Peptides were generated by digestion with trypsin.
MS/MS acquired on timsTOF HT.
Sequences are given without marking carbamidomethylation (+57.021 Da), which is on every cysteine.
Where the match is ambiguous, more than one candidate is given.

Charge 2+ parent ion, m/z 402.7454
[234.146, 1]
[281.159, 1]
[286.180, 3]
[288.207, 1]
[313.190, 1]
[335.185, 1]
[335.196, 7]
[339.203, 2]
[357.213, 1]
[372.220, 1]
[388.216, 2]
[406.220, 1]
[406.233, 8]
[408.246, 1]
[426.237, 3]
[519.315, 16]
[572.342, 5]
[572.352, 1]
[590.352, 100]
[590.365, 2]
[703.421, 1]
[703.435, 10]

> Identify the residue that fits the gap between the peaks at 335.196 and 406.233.
Between the peaks lies a gap of 71.037, matching alanine (A), for which the residue mass is 71.037.

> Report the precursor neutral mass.
803.476 Da; that is (m/z − 1.00728) times 2.

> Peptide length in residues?
Number of residues: 8.

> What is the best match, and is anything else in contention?
TLALATSK
Estimated confidence: 0.99

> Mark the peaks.
234.146: y2; 335.196: y3; 406.233: y4; 519.315: y5; 590.352: y6; 703.435: y7; 286.180: b3; 388.216: y4-H2O; 572.342: y6-H2O; 357.213: internal-ALAT

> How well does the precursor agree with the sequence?
The m/z calculates to 402.7449, so the error is +1.2 ppm.

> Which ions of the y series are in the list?
y2, y3, y4, y5, y6 and y7.